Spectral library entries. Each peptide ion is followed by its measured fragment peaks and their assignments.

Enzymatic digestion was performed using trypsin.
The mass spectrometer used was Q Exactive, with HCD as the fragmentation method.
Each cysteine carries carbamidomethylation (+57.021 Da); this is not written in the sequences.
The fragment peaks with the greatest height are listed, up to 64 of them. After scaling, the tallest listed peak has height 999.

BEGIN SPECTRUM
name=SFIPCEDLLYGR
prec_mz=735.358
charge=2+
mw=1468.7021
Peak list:
1122.5270/999 <y9>
561.7671/717 <y9 2+>
235.1080/514 <b2>
207.1131/397 <a2>
1025.4731/209 <y8>
865.4421/176 <y7>
136.0760/129 <Y immonium>
120.0812/123 <F immonium>
621.3762/119 <y5>
258.0909/93 <PC internal>
665.4018/84
110.0718/84
395.2061/79 <y3>
173.1284/71
175.1196/70 <y1>
201.1236/62
186.0874/62
159.0922/58
230.0949/56 <PC-CO internal>
158.0929/55 <y1-NH3>
129.1025/53
618.3062/52 <y10 2+>
508.2929/50 <y4>
147.1129/50
502.1606/49 <PCED internal>
101.0715/47
348.1938/47 <b3>
387.1351/46 <PCE internal>
1124.5167/43
513.2402/42 <y8 2+>
232.1416/40 <y2>
124.7192/40
1235.5979/35 <y10>
102.0553/35 <E immonium>
130.0655/34
568.3453/33
215.1393/30
257.1250/30
201.0870/29
737.3958/29
115.0869/28
1283.6414/28
517.2625/28
187.1442/28
226.1194/28
173.0921/27
133.0433/26 <C(cam) immonium>
130.0866/26
157.1340/26
199.1805/26 <LL-CO internal>
897.4294/25
615.2474/25 <PCEDL internal>
301.4908/25
927.4778/25
141.0661/24
351.2039/24
1182.6241/23
185.1290/22
212.1034/22
227.1749/22 <LL internal>
700.3327/22
104.0536/22
880.4624/21
143.1181/21
END SPECTRUM
Confidence: secure, 99%

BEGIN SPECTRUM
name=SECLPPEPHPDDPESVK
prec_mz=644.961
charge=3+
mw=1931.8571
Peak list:
722.3420/999 <y13 2+>
377.1129/323 <b3>
559.3106/316 <y5>
133.0433/310 <C(cam) immonium>
885.3746/271
286.1039/249
246.1275/199 <CL-CO internal>
886.3973/189
217.0821/174 <b2>
189.0872/168 <a2>
179.0490/141
324.1561/133 <PPE internal>
147.1129/100 <y1>
1120.5289/99 <y10>
674.3244/99
673.8155/88 <y12 2+>
399.1870/83
351.1337/80
560.7662/75 <y10 2+>
558.2680/71 <PPEPH internal>
295.1440/70
481.8973/70
888.3909/68
396.1920/65
333.2147/65 <y3>
378.1823/64
250.0861/62
449.2198/61
235.1193/56 <PH internal>
590.7499/56
274.1229/56 <CL internal>
599.7530/52
1346.6200/48 <y12>
171.0768/43
126.0557/43
227.1024/42 <PE internal>
129.1027/41 <y1-H2O>
770.3487/40
267.1498/38
154.0502/37
371.1926/37
444.6980/36
349.1187/35 <a3>
102.0554/34 <E immonium>
130.0865/34 <y1-NH3>
187.0718/34
110.0720/33 <H immonium>
120.0812/33
713.3344/33 <y13-H2O 2+>
627.2592/32
234.1093/31
1443.6707/31 <y13>
562.2278/29 <PHPDD internal>
1111.4739/28
858.9075/28 <y15 2+>
778.8847/27 <y14 2+>
314.1368/27 <PES internal>
246.1813/18 <y2>
722.9899/17
788.3212/17
1003.4100/17
1297.5764/17
183.1124/16
1198.5129/16
END SPECTRUM
Confidence: secure, 99%